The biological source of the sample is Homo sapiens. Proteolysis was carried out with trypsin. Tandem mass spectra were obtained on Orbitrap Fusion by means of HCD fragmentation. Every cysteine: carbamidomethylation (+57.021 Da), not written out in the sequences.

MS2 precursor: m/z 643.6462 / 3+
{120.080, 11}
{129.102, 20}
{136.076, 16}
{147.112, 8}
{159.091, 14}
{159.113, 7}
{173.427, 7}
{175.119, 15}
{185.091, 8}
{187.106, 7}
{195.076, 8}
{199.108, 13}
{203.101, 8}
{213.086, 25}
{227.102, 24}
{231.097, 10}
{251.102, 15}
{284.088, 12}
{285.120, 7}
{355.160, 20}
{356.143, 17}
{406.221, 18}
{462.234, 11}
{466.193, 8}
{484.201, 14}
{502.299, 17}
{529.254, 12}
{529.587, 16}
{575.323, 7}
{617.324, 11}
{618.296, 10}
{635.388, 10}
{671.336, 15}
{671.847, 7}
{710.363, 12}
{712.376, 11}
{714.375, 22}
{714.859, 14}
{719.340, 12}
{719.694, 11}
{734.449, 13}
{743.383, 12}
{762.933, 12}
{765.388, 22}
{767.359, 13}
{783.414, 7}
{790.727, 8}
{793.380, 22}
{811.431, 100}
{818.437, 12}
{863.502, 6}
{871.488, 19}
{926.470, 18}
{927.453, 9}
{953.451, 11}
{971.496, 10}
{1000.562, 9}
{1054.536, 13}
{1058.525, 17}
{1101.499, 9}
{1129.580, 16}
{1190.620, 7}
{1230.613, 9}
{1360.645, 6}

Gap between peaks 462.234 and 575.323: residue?
The spacing of 113.089 matches leucine or isoleucine (L/I), whose residue mass is 113.084.

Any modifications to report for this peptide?
No modification to report.

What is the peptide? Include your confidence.
ETIPEETASSTAHLWEK [99%]

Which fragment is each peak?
{"y1-H2O": 129.10, "y1": 147.11, "immonium W": 159.09, "a2": 203.10, "b2-H2O": 213.09, "b2": 231.10, "internal-PEE": 356.14, "y3": 462.23, "y14^3+": 529.25, "y14^3+ isotope": 529.59, "y4": 575.32, "y5": 712.38, "y6": 783.41, "y14^2+": 793.38, "y8": 971.50, "y9": 1058.53, "y11": 1230.61}
Likely co-fragmented peptide: EGDVTSGMVKDPPDVLDR (3+), giving y1 175.12, y4 502.30, y5 617.32, y6 714.38, y7 811.43